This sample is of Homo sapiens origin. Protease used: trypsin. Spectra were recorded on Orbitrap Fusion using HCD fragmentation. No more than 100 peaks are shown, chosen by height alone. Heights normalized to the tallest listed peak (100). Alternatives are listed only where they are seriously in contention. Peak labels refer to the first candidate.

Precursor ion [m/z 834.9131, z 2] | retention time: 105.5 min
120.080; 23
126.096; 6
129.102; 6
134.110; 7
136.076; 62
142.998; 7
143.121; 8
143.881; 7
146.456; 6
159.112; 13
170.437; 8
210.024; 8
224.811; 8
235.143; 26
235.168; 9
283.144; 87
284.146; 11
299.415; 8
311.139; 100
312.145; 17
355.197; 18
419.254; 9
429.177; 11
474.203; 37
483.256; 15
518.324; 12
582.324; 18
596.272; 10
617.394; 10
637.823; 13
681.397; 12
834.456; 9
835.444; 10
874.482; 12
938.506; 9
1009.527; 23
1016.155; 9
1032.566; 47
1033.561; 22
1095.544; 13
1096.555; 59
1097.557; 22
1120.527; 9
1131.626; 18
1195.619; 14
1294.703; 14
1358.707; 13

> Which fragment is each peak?
355.197 [y3 +GM[Oxidation]K[Label:2H(4)]], 483.256 [y4 +Q], 582.324 [y5 +V], 681.397 [y6 +V], 938.506 [y8 +EQ], 1009.527 [y9 +A], 1096.555 [y10 +S], 1195.619 [y11 +V], 1358.707 [y12 +Y], 311.139 [b2 +YF], 474.203 [b3 +Y], 134.110 [y1-17], 419.254 [y4-64], 518.324 [y5-64], 617.394 [y6-64], 1032.566 [y10-64], 1294.703 [y12-64], 283.144 [a2], 120.080 [Imm-F], 136.076 [Imm-Y], 284.146 [a2 M+1], 312.145 [b2 M+1], 1033.561 [y10-64 M+1], 1097.557 [y10 M+1]

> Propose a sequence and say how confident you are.
1. YFYVSAEQVVQGM[Oxidation]K[Label:2H(4)] 0.99

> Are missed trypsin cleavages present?
No, none.

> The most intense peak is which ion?
The annotation at m/z 311.139 is b2, which stands for the first 2 residues (YF), charge 1+.

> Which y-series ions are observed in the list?
y3, y4, y5, y6, y8, y9, y10, y11 and y12.

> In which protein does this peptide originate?
Thioredoxin domain-containing protein 12 (TXNDC12, O95881), residues 139 to 152.